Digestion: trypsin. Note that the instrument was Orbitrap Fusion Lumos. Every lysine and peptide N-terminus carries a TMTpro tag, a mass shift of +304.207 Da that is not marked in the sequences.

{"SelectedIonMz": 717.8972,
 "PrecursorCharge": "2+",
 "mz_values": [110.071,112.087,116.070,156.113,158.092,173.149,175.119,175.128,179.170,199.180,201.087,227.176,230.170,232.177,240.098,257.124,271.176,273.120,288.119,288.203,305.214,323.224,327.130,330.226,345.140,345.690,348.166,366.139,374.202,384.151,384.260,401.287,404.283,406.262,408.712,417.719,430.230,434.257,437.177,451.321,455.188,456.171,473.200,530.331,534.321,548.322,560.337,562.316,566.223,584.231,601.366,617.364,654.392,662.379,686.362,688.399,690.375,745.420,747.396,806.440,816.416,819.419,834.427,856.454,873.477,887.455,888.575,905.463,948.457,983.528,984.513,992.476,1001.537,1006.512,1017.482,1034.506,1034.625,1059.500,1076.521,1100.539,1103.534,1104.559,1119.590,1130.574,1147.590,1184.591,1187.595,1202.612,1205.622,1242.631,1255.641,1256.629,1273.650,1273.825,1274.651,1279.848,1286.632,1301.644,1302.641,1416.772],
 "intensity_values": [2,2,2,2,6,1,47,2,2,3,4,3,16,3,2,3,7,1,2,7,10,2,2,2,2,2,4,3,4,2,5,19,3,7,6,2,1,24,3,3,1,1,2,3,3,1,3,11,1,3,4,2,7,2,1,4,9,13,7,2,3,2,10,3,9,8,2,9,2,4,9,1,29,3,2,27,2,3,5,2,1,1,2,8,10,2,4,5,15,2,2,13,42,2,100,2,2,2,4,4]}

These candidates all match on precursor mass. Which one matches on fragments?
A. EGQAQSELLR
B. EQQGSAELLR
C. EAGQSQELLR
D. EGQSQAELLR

Option: B; peptide: EQQGSAELLR.

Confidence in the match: 99%
Marked peaks:
immonium R-NH3	112.09
y1-NH3	158.09
y1	175.12
int LL-CO	199.18
int AE	201.09
int LL	227.18
int QQ	257.12
y2-NH3	271.18
int QGS	273.12
int SAE	288.12
y2	288.20
whole tag	305.21
int GSAE	345.14
y3-NH3	384.26
y3	401.29
a1	406.26
b1	434.26
y4	530.33
a2	534.32
b2	562.32
y5	601.37
a3	662.38
y6	688.40
b3	690.38
y7	745.42
b4	747.40
b5-H2O	816.42
b5	834.43
y8-NH3	856.45
y8	873.48
b6-H2O	887.46
b6	905.46
y9-H2O	983.53
y9-NH3	984.51
y9	1001.54
a7	1006.51
b7-NH3	1017.48
b7	1034.51
a8	1119.59
b8-NH3	1130.57
b8	1147.59